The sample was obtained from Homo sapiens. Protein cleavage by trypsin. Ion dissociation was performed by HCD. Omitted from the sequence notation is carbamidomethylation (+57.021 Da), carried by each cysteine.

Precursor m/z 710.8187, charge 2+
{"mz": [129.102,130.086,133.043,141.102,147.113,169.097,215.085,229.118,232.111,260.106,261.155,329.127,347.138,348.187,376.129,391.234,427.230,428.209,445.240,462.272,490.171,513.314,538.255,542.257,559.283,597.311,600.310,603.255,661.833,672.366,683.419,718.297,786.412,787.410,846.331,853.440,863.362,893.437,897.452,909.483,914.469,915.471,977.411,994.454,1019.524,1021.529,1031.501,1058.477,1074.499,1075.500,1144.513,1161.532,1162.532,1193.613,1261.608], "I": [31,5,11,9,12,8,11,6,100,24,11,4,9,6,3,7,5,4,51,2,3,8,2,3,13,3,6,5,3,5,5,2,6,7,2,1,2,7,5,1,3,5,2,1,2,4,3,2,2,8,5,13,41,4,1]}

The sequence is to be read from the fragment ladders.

The precursor's neutral mass is 1419.623 Da, given m/z 710.8187 and charge 2+.

The y series goes from the C-terminus, and its starting value is water plus a proton (19.018):
y1 147.113: +128.095 = K
y2 261.155: +114.042 = N
y3 348.187: +87.032 = S
y4 445.240: +97.053 = P
y5 559.283: +114.043 = N
y6 672.366: +113.083 = L/I
y7 786.412: +114.046 = N
y8 914.469: +128.057 = Q
y9 1074.499: +160.030 = C(+57.02)
y10 1161.532: +87.033 = S
From the last y ion to the whole peptide (MH+): 259.10 = possibly C(+57.02) + V, or M + Q

Start at 1.007 (a proton) and follow the b series from the N-terminus:
b2 260.106: +259.099 = possibly C(+57.02) + V, or M + Q
b3 347.138: +87.032 = S

Reading, N- to C-terminus: [gap 259.099]SCQNLNPSNK (unresolved stretches are given as masses). Read L as L or I.

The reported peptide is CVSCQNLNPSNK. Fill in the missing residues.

259.099 Da is C(+57.02)V, whose residues add up to 259.099.
The whole peptide comes to 1419.623 Da, against 1419.623 measured.

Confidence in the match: 99%
Marked peaks:
129.102	y1-H2O+
130.086	y1-NH3+
133.043	a1+
147.113	y1+
232.111	a2+
260.106	b2+
261.155	y2+
329.127	b3-H2O+
347.138	b3+
348.187	y3+
376.129	internal SCQ
427.230	y4-H2O+
428.209	y4-NH3+
445.240	y4+
490.171	internal SCQN
542.257	y5-NH3+
559.283	y5+
672.366	y6+
786.412	y7+
914.469	y8+
1074.499	y9+
1144.513	y10-NH3+
1161.532	y10+